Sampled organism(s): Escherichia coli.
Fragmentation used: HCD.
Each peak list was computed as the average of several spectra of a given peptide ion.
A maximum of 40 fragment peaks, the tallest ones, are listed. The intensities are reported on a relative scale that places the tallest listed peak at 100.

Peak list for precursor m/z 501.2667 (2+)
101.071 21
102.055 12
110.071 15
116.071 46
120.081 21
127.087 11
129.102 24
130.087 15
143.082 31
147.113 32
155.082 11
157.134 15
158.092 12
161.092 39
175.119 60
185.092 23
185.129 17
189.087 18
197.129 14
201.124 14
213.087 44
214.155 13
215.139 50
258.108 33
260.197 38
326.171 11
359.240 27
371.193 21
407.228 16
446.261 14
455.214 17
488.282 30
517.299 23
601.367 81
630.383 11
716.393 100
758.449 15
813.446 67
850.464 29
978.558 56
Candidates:
1. STPDLELAR: 0.99
Formula: C42H72N12O16
Calculated monoisotopic mass: 1000.5189 Da
Explained intensity: 43%
Bonds covered: 6 of 8
From protein: Isocitrate lyase (aceA, P0A9G6)
Fragment assignments:
102.055: Imm-E
158.092: y1-NH3
161.092: a2
175.119: y1
189.087: b2
326.171: int. PDL
359.240: y3
407.228: y7(2+)
455.214: int. PDLE
488.282: y4
601.367: y5
716.393: y6
813.446: y7